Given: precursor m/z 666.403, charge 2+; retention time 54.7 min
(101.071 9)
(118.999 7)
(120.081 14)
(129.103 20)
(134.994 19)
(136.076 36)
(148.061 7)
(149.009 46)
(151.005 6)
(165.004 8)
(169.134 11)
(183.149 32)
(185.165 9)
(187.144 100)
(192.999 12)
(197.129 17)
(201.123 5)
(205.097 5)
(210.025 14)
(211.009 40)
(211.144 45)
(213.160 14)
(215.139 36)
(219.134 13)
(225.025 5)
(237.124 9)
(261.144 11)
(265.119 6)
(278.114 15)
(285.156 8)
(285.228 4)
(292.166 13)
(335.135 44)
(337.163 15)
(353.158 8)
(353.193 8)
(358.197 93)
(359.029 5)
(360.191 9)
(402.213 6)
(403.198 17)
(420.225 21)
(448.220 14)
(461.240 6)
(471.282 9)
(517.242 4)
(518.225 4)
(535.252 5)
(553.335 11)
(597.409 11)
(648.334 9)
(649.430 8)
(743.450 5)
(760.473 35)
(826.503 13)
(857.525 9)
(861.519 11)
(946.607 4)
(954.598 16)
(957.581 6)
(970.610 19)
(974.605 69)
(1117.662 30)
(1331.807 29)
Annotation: 136.08 -> imm Y; 148.06 -> y1; 183.15 -> LP-CO internal; 187.14 -> a2; 197.13 -> b2-H2O; 211.14 -> LP internal; 215.14 -> b2; 261.14 -> y2; 292.17 -> YK internal; 358.20 -> y3; 360.19 -> b3-H2O; 471.28 -> y4; 826.50 -> y7; 861.52 -> b7; 946.61 -> a8; 954.60 -> y8; 957.58 -> b8-NH3; 974.61 -> b8; 1117.66 -> y9
Proposed sequence: TIYKNKLLPLE - confident, 99%
Mods: none; Theoretical neutral mass: 1330.7860 Da; Matched intensity: 48%; Bond coverage: 7 of 10; Species: Tenebrio molitor; Measured neutral mass: 1330.791 Da; Order taken from the database: T1-I2, N5-L7

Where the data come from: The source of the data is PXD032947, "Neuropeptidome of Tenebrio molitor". Sample: Tenebrio molitor. Protease: none. The spectra were recorded on Q Exactive.